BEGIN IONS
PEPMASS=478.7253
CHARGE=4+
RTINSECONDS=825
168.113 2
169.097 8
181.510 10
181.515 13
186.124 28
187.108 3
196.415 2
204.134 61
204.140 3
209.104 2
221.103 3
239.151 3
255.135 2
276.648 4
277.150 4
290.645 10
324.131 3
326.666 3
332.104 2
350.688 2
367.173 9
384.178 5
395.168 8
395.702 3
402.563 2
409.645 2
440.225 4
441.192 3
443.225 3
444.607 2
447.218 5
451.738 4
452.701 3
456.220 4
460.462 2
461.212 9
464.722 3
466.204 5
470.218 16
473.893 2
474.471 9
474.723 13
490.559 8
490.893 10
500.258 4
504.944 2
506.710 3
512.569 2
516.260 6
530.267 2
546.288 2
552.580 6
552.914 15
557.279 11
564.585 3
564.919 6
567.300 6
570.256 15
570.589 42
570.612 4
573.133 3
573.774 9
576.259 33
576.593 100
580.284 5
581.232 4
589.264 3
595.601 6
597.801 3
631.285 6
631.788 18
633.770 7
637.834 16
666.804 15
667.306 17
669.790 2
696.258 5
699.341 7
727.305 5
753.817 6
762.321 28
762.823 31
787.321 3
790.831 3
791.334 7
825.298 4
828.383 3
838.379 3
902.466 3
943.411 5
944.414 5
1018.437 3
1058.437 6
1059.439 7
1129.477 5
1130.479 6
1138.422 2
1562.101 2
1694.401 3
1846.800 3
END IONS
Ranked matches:
* GKAGEHADDEAERVGADGK (confidence 0.99)
Mods: none; Elemental formula: C76H122N26O32; Mass error: +0.1 ppm; Bonds covered: 12 of 18; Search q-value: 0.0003; From protein: Uncharacterized protein (CHLRE_12g488750v5, A0A2K3D283); Residues: 209-227; Measured neutral mass: 1910.872 Da
Fragment matches: 204.13 y2 | 447.22 y5 | 546.29 y6 | 902.47 y9 | 451.74 y9++ | 516.26 y10++ | 573.77 y11++ | 631.29 y12++ | 666.80 y13++ | 490.56 y14+++ | 552.58 y16+++ | 576.26 y17+++ | 186.12 b2 | 443.23 b5 | 580.28 b6 | 290.65 b6++ | 441.19 b9++ | 570.26 b17+++ | 589.26 b18+++ | 187.11 y2-NH3 | 168.11 b2-H2O | 169.10 b2-NH3 | 239.15 b3-H2O | 474.47 prec-NH3++++ | 324.13 GEH internal | 395.17 AGEH internal | 474.72 prec-NH3++++ iso1 | 490.89 y14+++ iso1 | 667.31 y13++ iso1

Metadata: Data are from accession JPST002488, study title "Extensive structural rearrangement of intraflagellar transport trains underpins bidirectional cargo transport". Source species: Chlamydomonas reinhardtii. Conditions of this sample: strain: CC-4422 (dhc1b-3, mt+); genotype: dhc1b-3 temperature-sensitive dynein-2 heavy chain mutant; material: cilia; treatment: 34 °C for 10 hours, in situ DSSO cross-linking; medium: Tris-acetate-phosphate (TAP); extract: DSSO cross-linked peptides, size exclusion chromatography fraction; fraction: SEC B12. Digestion enzyme: trypsin. Data were collected on Orbitrap Eclipse.